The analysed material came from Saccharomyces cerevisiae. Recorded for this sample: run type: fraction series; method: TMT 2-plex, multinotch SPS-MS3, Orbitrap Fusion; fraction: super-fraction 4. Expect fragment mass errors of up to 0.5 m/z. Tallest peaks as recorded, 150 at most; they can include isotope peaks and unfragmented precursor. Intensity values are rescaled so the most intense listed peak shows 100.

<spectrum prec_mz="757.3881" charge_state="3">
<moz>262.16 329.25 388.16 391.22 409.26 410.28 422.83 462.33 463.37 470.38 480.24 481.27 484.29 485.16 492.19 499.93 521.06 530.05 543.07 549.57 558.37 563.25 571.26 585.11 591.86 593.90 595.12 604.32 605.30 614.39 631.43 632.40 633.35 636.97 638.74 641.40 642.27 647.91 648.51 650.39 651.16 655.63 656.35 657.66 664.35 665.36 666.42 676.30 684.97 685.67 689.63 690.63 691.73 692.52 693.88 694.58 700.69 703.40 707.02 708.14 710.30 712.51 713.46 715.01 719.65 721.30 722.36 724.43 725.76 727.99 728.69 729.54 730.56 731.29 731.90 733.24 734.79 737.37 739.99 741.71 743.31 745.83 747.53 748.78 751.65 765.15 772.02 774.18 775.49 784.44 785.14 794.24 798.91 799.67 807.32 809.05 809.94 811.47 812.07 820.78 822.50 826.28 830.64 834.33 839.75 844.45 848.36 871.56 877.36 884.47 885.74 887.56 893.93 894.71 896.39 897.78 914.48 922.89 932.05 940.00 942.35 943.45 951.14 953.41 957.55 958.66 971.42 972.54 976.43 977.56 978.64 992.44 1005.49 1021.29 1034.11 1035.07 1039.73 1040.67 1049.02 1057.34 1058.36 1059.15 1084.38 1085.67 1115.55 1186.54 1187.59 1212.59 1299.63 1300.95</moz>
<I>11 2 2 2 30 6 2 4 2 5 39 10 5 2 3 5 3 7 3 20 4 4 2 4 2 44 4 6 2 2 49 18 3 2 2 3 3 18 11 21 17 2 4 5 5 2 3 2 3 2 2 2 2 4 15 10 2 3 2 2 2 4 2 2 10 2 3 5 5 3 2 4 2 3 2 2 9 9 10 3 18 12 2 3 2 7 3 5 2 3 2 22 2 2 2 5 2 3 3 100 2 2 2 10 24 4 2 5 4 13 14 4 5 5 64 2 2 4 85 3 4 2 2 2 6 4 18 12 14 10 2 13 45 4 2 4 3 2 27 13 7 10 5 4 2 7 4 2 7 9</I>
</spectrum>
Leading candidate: no confident match
Measured neutral mass: 2269.142 Da